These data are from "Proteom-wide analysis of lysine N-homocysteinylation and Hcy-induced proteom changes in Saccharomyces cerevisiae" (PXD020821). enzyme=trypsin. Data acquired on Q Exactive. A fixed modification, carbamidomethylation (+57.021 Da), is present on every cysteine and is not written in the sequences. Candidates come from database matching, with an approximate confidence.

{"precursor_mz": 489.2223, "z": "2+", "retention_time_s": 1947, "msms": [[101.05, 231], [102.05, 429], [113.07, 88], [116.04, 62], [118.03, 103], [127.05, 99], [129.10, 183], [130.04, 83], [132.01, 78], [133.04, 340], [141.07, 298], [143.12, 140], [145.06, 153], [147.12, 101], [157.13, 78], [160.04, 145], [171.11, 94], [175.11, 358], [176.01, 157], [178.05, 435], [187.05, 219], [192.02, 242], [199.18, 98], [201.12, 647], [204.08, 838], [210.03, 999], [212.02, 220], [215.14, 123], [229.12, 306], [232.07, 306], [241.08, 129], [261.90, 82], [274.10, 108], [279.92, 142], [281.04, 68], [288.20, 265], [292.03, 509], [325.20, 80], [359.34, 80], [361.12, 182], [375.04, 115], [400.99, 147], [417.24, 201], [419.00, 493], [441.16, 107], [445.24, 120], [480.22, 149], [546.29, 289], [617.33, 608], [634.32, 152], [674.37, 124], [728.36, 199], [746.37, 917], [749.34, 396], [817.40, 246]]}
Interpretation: CAEAEELR
Match probability: 99%
Also possible: none
Modifications: only the fixed ones; Calculated monoisotopic mass: 976.4284 Da; Precursor error: +1.7 ppm; Intensity explained: 37%; Backbone bonds with an ion: 6 of 7; Specificity: one end was not made by the enzyme; Residues whose order the peaks leave open: L7-R8
Ion assignments: 102.05: E immonium | 133.04: a1 | 204.08: a2 | 232.07: b2 | 288.20: y2 | 361.12: b3 | 417.24: y3 | 480.22: precursor-H2O^2 | 546.29: y4 | 617.33: y5 | 728.36: y6-H2O | 746.37: y6 | 817.40: y7